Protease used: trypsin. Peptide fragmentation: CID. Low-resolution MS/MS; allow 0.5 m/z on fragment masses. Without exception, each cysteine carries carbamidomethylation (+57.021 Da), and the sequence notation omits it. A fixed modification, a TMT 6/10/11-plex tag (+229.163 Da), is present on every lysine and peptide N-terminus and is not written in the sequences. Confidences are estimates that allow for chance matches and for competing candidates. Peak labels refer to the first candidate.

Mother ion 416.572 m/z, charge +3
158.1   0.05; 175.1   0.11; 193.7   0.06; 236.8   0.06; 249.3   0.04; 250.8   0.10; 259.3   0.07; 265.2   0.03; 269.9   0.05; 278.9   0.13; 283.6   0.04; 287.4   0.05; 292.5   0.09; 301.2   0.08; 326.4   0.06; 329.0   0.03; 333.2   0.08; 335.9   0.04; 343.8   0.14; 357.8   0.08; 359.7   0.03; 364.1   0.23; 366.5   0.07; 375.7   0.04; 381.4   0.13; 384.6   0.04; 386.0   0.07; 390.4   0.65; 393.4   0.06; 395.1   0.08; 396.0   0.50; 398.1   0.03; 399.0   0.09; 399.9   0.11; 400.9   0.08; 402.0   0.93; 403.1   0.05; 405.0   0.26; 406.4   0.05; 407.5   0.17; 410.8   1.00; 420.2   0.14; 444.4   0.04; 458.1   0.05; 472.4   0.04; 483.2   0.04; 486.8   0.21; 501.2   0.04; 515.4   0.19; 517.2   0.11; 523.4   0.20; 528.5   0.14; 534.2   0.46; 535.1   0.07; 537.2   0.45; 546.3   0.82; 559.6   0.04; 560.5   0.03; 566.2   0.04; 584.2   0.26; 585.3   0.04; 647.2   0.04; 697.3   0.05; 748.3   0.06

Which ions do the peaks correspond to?
y1 175.1, y3 333.2, y4 420.2, y5 534.2, y6 647.2, y7 748.3, b2++ 250.8, b4++ 357.8, b7++ 486.8, b8++ 537.2, b8-H2O++ 528.5, a2 472.4, parent-H2O+++ 410.8, y5 isotope 535.1

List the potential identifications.
RNTLNSGTR 99%